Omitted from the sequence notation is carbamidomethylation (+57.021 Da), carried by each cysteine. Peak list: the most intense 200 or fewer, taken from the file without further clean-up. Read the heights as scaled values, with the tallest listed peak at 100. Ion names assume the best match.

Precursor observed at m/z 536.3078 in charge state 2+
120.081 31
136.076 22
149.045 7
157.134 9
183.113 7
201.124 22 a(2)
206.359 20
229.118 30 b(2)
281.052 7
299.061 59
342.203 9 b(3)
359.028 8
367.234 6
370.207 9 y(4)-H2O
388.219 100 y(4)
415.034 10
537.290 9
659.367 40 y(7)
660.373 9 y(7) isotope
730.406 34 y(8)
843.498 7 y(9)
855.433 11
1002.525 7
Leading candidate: LDLAGTLPGSK
Probability: 90%
Modifications: none | Elemental formula: C47H82N12O16 | Theoretical neutral mass: 1070.5972 Da | Mass error: +3.6 ppm | Explained intensity: 55% | Cleavages seen: 4 of 10 | Protein: Proliferation marker protein Ki-67 (MKI67, P46013) | Residues: 1198-1208 | Measured neutral mass: 1070.601 Da | Residues whose order the peaks leave open: L1-D2, G5-L7, P8-K11

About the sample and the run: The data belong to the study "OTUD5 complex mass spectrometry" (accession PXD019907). The sample was prepared from Homo sapiens. Recorded for this sample: strain: Hep3B; material: nuclear extract; genotype: stable Flag-OTUD5 overexpression; treatment: bait: Flag-OTUD5; medium: DMEM with 10% FBS; extract: anti-Flag M2 immunoprecipitation. The digestion used trypsin. Tandem mass spectra were obtained on Q Exactive HF by means of HCD fragmentation.